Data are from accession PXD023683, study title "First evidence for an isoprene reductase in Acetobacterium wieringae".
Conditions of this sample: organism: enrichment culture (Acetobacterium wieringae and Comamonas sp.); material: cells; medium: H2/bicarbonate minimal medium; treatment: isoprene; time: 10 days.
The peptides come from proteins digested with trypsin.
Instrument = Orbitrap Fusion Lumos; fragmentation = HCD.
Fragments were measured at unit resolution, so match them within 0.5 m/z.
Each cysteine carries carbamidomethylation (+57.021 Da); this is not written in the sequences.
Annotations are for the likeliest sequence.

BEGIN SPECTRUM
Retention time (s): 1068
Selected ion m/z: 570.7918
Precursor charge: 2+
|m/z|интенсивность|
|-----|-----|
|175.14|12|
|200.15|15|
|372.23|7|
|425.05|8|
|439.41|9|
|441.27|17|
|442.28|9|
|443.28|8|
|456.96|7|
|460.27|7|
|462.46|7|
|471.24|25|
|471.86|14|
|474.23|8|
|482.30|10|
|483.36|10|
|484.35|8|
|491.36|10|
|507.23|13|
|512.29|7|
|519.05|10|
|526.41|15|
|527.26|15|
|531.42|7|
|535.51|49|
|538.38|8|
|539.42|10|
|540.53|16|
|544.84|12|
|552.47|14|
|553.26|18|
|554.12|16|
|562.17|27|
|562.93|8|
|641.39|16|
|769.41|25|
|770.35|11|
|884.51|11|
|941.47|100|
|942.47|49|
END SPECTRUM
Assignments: y1 = 175.14; b2 = 200.15; b4 = 372.23; y3 = 441.27; y8-H2O²⁺ = 462.46; y8²⁺ = 471.24; b5-H2O = 482.30; y9-H2O²⁺ = 526.41; y9²⁺ = 535.51; y5 = 641.39; y6 = 769.41; y6 M+1 = 770.35; y7 = 884.51; y8 = 941.47; y8 M+1 = 942.47
Match: AKGDQTVHER
Reliability: high, 99%
Modified residues: none
Molecular formula: C46H77N17O17
Mass error: +0.6 ppm
Explained intensity: 57%
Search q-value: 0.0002
Measured neutral mass: 1139.569 Da
Order taken from the database: T6-V7, H8-E9